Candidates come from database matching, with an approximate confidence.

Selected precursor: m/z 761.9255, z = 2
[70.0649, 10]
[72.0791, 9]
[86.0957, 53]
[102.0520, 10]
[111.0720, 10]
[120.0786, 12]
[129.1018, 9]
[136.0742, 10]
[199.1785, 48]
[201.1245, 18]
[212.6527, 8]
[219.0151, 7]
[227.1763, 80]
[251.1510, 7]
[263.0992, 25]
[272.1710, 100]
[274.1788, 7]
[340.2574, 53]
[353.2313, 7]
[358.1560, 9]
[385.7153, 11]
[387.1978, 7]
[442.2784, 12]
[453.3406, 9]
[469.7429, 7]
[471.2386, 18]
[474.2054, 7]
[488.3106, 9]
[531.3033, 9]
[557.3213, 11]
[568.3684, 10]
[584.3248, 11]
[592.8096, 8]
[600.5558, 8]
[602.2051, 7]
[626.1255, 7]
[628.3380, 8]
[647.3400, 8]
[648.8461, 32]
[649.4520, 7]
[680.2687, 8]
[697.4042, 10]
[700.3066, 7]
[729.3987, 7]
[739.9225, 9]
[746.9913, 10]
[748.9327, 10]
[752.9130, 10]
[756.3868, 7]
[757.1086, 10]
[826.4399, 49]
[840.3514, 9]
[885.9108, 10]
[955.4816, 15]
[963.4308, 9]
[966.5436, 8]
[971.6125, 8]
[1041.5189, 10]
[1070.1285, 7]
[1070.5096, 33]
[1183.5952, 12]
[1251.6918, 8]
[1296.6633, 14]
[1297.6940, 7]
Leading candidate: ILLLDEPTAGLDPR
P(correct): 0.99
Modifications: none | Chemical formula: C68H115N17O22 | Calculated monoisotopic mass: 1521.8403 Da | Backbone bonds with an ion: 10 of 13 | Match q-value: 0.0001 | From protein: ABC transporter ATP-binding protein (nosF-1, I3R9L3)
Assignments: 70.0649 [imm P]; 86.0957 [imm L/I]; 199.1785 [a2]; 227.1763 [b2]; 272.1710 [y2]; 340.2574 [b3]; 387.1978 [y3]; 453.3406 [b4]; 568.3684 [b5]; 628.3380 [y6]; 648.8461 [y12^2]; 697.4042 [b6]; 729.3987 [y7]; 752.9130 [prec-18^2]; 826.4399 [y8]; 955.4816 [y9]; 966.5436 [b9]; 1070.5096 [y10]; 1183.5952 [y11]; 1251.6918 [b12]; 1296.6633 [y12]

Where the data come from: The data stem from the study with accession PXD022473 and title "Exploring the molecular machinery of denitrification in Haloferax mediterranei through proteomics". Sample source (organism): Haloferax mediterranei ATCC 33500. Experimental condition: strain: R-4 (ATCC 33500); material: membrane fraction (detergent micelles); genotype: wild type; treatment: anaerobic with 50 mM nitrate (denitrifying); time: 6 days anaerobic incubation; medium: 20% salt water with 0.5% yeast extract; extract: Triton X-100 solubilised membrane proteins; method: reversed-phase peptide LC, positive ESI QTOF, Auto MS/MS. Proteins were proteolysed with trypsin. Spectra were acquired by CID fragmentation.